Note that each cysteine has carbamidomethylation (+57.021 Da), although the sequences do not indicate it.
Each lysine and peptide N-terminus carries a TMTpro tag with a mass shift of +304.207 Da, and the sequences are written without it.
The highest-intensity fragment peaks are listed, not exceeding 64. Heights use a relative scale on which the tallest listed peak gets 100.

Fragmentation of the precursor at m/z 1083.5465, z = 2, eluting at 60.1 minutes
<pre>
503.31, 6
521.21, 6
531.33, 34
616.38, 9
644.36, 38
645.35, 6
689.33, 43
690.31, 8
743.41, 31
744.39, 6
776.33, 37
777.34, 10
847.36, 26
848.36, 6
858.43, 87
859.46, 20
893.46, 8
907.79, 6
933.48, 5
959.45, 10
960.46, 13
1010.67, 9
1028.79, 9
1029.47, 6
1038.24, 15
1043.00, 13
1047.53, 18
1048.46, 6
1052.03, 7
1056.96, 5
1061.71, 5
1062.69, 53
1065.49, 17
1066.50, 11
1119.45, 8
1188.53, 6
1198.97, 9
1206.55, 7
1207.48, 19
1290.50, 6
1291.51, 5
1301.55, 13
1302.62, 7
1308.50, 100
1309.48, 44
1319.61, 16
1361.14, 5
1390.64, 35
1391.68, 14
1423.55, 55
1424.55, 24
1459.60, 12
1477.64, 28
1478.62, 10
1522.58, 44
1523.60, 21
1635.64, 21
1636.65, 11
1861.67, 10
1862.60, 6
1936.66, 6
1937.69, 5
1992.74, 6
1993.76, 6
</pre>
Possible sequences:
- PEIVDTCSLASPASVCR (99%)
Modified residues: only the fixed ones; Chemical formula: C84[13C]7H153N23[15N]2O31S2; Theoretical neutral mass: 2165.0781 Da; Precursor mass error: +0.1 ppm; Explained intensity: 80%; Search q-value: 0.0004; Species: Homo sapiens; Precursor neutral mass: 2165.078 Da
Assignments: a2+ at 503.31; y4+ at 521.21; b2+ at 531.33; a3+ at 616.38; b3+ at 644.36; b3+ isotope at 645.35; y6+ at 689.33; y6+ isotope at 690.31; b4+ at 743.41; b4+ isotope at 744.39; y7+ at 776.33; y7+ isotope at 777.34; y8+ at 847.36; y8+ isotope at 848.36; b5+ at 858.43; b5+ isotope at 859.46; b6+ at 959.45; y9+ at 960.46; y10-H2O+ at 1029.47; y10+ at 1047.53; y10+ isotope at 1048.46; b7+ at 1119.45; b8-H2O+ at 1188.53; b8+ at 1206.55; y11+ at 1207.48; y12-H2O+ at 1290.50; b9-H2O+ at 1301.55; y12+ at 1308.50; y12+ isotope at 1309.48; b9+ at 1319.61; b10+ at 1390.64; b10+ isotope at 1391.68; y13+ at 1423.55; y13+ isotope at 1424.55; b11-H2O+ at 1459.60; b11+ at 1477.64; b11+ isotope at 1478.62; y14+ at 1522.58; y14+ isotope at 1523.60; y15+ at 1635.64; y15+ isotope at 1636.65

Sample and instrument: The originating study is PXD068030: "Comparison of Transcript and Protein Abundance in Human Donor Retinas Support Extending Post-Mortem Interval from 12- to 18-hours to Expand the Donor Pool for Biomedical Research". In terms of species, the sample is from Homo sapiens. Conditions of this sample: material: retina (macular punch inferior to fovea); mixed in multiplex: post-mortem interval 12 h and 18 h, 7 donors; fraction: high pH fraction 22% acetonitrile. The proteins underwent trypsin digestion. Fragmentation by CID; spectra measured on Orbitrap Eclipse. Fragments were measured at unit resolution, so match them within 0.5 m/z.